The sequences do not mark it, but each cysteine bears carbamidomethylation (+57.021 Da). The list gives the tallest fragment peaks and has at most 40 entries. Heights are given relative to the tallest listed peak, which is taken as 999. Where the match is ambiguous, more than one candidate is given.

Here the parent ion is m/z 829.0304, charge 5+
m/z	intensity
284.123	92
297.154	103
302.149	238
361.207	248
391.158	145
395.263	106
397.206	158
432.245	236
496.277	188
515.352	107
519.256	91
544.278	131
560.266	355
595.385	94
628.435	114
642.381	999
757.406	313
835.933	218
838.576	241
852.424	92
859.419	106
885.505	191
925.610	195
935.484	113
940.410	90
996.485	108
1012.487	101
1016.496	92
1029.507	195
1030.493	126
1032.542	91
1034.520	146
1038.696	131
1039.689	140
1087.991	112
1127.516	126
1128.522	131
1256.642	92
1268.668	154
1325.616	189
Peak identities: 642.381 -> y_6; 757.406 -> y_7; 361.207 -> y_3; 302.149 -> internal FPG; 432.245 -> y_4; 835.933 -> y_15++; 885.505 -> y_8; 1325.616 -> b_12; 496.277 -> internal PLAVD; 397.206 -> internal DPLA; 391.158 -> b_4; 544.278 -> internal PGFLE; 852.424 -> b_8; 1256.642 -> y_11; 519.256 -> b_5
Peptide matches:
1. FAGDKGYLTKEDLRVLMEKEFPGFLENQKDPLAVDK (90%)
Mods: none
Chemical formula: C188H294N46O57S
Share of listed intensity explained: 51%
Observed mass: 4140.116 Da
Residues whose order the peaks leave open: F1-D4, G6-L8, T9-D12, L13-F21, P22-L25, E26-Q28, P31-L32, V34-K36

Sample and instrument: The sample was prepared from Homo sapiens. Sample details: material: colon mucosa biopsy; clinical group: rheumatoid arthritis, gastrointestinal healthy; method: label-free LC-MS/MS, Q Exactive Plus, positive DDA. enzyme=trypsin. Precursors were fragmented using HCD.